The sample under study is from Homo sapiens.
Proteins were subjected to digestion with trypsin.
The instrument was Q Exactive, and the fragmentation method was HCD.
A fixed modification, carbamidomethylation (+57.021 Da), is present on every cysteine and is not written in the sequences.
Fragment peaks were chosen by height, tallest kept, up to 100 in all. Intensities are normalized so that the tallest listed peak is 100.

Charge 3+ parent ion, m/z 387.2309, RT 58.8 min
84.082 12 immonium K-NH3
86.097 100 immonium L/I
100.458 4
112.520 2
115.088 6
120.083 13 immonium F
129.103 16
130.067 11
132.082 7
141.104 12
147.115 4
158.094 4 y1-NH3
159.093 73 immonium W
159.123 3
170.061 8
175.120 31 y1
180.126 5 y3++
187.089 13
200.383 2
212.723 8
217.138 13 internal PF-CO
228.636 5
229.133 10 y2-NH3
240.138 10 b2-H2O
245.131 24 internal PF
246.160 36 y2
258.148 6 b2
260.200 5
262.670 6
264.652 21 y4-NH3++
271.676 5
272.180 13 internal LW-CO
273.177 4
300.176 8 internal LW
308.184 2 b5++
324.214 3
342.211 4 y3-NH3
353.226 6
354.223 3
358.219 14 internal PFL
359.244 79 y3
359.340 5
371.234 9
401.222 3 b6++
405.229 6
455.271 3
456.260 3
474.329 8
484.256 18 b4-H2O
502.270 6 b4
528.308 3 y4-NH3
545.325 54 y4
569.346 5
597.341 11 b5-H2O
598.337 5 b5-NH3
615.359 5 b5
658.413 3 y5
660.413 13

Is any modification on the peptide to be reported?
No, none to report.

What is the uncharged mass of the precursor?
A neutral mass of 1158.671 Da follows from (m/z − 1.00728) × 3.

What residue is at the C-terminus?
Arginine, written R.

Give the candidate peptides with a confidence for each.
1) EKPFLWLAR - very strong, 99%